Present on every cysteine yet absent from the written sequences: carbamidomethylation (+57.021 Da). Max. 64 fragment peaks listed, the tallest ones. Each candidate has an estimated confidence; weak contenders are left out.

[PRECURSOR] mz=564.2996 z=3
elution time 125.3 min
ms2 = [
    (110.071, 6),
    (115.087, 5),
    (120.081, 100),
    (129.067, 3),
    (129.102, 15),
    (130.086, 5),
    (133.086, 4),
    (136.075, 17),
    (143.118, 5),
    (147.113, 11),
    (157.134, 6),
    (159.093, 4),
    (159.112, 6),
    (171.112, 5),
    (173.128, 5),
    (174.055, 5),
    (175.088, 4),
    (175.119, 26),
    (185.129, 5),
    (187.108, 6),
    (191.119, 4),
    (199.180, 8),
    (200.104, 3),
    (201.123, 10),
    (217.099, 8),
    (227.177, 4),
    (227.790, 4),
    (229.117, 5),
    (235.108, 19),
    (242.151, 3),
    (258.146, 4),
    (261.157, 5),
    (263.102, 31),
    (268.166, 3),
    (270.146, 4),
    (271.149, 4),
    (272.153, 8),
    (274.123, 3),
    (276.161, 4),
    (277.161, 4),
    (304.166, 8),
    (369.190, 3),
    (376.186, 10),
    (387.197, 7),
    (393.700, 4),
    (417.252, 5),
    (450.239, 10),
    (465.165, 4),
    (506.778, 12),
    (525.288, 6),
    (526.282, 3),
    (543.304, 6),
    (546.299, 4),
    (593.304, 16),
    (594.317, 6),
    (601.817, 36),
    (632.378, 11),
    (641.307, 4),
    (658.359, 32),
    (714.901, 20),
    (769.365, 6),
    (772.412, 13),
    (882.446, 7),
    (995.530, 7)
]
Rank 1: FDLLW[Trp->Kynurenin]LIQDRPDR
Confidence: 0.90
Mods: oxidation to kynurenine on W5
Calculated monoisotopic mass: 1689.8839 Da
Mass error: -4.1 ppm
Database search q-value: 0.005
From protein: DNA replication licensing factor MCM7 (Mcm7, Q61881)
Protein positions: 515-527
Stretches of unproven order: Q8-D9, P11-D12
Assigned peaks:
175.12 → y1
387.20 → y3
543.30 → y4
272.15 → y4 2+
393.70 → y6 2+
450.24 → y7 2+
506.78 → y8 2+
601.82 → y9 2+
658.36 → y10 2+
714.90 → y11 2+
772.41 → y12 2+
263.10 → b2
376.19 → b3
369.19 → y3-H2O
525.29 → y4-H2O
641.31 → y5-NH3
769.37 → y6-NH3
882.45 → y7-NH3
995.53 → y8-NH3
593.30 → y9-NH3 2+
235.11 → a2
199.18 → internal-LL-CO
201.12 → internal-DL-CO
227.18 → internal-LL
229.12 → internal-DL
242.15 → internal-IQ
304.17 → internal-LW[Trp->Kynurenin]
417.25 → internal-LLW[Trp->Kynurenin]
120.08 → immonium F
159.09 → immonium W

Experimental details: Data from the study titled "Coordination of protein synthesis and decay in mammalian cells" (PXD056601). The sample analysed here came from Mus musculus. The study asks how changes in global protein synthesis rates alter protein degradation and dilution rates in mammalian cells. It combines live-cell imaging and modelling with label-free proteomics of mouse fibroblasts (NIH/3T3) and mouse embryonic stem cells (CGR8) treated with cycloheximide or DMSO vehicle. Proteolysis: trypsin. Acquired on Orbitrap Exploris 480 with HCD.